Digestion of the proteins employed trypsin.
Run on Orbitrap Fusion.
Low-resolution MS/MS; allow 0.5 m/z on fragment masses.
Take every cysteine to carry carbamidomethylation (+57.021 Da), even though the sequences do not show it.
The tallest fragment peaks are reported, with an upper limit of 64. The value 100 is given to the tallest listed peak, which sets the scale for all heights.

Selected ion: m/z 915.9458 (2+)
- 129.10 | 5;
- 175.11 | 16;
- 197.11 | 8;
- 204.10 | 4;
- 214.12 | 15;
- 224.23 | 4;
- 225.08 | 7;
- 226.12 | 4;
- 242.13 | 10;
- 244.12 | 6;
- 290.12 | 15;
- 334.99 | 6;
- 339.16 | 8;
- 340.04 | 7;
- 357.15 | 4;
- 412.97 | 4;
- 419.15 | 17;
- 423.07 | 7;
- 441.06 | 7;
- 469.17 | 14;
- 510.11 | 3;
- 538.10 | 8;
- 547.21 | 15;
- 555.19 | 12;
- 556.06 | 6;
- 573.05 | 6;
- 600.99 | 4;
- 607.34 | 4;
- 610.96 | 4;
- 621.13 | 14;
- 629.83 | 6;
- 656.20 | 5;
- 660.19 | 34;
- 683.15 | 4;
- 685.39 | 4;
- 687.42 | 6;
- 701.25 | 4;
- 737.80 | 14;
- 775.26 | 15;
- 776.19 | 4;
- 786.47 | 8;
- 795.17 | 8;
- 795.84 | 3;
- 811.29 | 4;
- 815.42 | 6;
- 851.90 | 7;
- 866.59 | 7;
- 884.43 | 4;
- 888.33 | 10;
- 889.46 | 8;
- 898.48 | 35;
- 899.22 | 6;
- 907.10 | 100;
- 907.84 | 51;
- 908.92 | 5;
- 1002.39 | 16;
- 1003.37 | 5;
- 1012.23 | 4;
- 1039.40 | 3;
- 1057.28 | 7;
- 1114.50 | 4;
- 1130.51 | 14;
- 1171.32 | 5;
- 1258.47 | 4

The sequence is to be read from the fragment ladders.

Since the precursor at m/z 915.9458 has charge 2+, its neutral mass is 1829.877 Da.

y ladder from the C-terminus, baseline water + proton = 19.018:
y1 175.11: +156.09 = R
y2 290.12: +115.01 = D
y3 419.15: +129.03 = E
y4 547.21: +128.06 = K/Q
y5 660.19: +112.98 = L/I
y6 775.26: +115.07 = D
y7 888.33: +113.07 = L/I
y8 1002.39: +114.06 = N
y9 1130.51: +128.12 = K/Q
y10 1258.47: +127.96 = K/Q
Last y ion to MH+: 572.41 = an unresolved gap

b ions, from the N-terminus, starting at a proton (1.007):
b2 242.13: +241.12 = a gap, perhaps K/Q + L/I
b3 357.15: +115.02 = D
b5 573.05: +215.90 = a gap, perhaps D + T, or E + S
b6 701.25: +128.20 = K/Q
b 1171.32: +470.07 = an unresolved gap

These steps get as far as [241.12 Da]D[215.90 Da](K/Q)(K/Q)NLDL(K/Q)EDR, leaving the gaps open. L stands for leucine or isoleucine, which have the same mass.

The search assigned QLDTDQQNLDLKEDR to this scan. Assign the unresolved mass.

QL weighs 241.143, for the gap of 241.12.
TD weighs 216.075, for the gap of 215.90.
Peptide mass: 1829.876 Da (calculated).

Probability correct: 0.99
Explained peaks:
- y1+, 175.11
- a2+, 214.12
- b2-H2O+, 224.23
- b2-NH3+, 225.08
- b2+, 242.13
- y2+, 290.12
- b3-H2O+, 339.16
- b3+, 357.15
- y3+, 419.15
- b4-NH3+, 441.06
- y4+, 547.21
- b5-H2O+, 555.19
- b5+, 573.05
- y10++, 629.83
- y5+, 660.19
- b6-H2O+, 683.15
- y11++, 687.42
- b6+, 701.25
- y12++, 737.80
- y6+, 775.26
- y6+ iso1, 776.19
- y13-H2O++, 786.47
- b7-H2O+, 811.29
- y14++, 851.90
- y7+, 888.33
- y7+ iso1, 889.46
- precursor-H2O++, 907.10
- precursor-NH3++, 907.84
- y8+, 1002.39
- y8+ iso1, 1003.37
- b9-NH3+, 1039.40
- y9+, 1130.51
- b10+, 1171.32
- y10+, 1258.47